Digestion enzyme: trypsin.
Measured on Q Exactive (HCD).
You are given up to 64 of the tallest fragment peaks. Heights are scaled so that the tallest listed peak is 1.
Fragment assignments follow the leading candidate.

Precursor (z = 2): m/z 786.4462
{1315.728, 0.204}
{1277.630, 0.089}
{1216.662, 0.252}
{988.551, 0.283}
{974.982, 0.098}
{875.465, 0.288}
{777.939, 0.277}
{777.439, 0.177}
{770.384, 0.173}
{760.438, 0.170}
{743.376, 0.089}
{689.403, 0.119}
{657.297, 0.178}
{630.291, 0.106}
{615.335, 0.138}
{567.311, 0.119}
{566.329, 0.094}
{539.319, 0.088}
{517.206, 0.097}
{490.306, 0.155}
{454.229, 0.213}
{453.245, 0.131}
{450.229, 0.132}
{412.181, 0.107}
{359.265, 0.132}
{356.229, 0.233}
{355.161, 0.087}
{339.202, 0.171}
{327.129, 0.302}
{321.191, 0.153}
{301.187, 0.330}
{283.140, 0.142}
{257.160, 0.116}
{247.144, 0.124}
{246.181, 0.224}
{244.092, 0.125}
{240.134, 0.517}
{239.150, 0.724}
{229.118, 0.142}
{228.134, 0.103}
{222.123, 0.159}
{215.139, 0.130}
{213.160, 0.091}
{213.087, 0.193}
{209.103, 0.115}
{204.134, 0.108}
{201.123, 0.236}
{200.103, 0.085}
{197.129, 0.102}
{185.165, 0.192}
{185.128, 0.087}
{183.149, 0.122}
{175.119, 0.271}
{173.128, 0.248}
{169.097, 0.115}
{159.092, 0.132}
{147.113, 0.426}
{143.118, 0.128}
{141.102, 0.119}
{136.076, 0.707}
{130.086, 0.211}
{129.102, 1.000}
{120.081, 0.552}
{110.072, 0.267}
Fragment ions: 147.113 [y1 +K], 246.181 [y2 +V], 359.265 [y3 +L], 490.306 [y4 +M], 689.403 [y6 +AQ], 760.438 [y7 +A], 875.465 [y8 +D], 988.551 [y9 +L], 1216.662 [y11 +DL], 1315.728 [y12 +V], 257.160 [b2 +QK], 356.229 [b3 +V], 129.102 [y1-H2O], 130.086 [y1-NH3], 239.150 [b2-H2O], 240.134 [b2-NH3], 339.202 [b3-NH3], 453.245 [b4-H2O], 454.229 [b4-NH3], 566.329 [b5-H2O], 567.311 [b5-NH3], 777.439 [precursor-H2O^2], 777.939 [precursor-NH3^2]
Peptide: QKVDLLDAAQMLVK (confident)
Chemical formula: C69H122N18O21S
Share of listed intensity explained: 47%
Cleavages seen: 10 of 13
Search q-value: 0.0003
Precursor neutral mass: 1570.878 Da
Stretches of unproven order: Q1-K2, D4-L5, A9-Q10
Likely also present: AHGDYILPDNVPANEFLNLEDDKISTSR (4+, m/z 786.64): 175.119 [y1], 209.103 [b2], 450.229 [y4], 657.297 [b6], 770.384 [b7], 1277.630 [y11]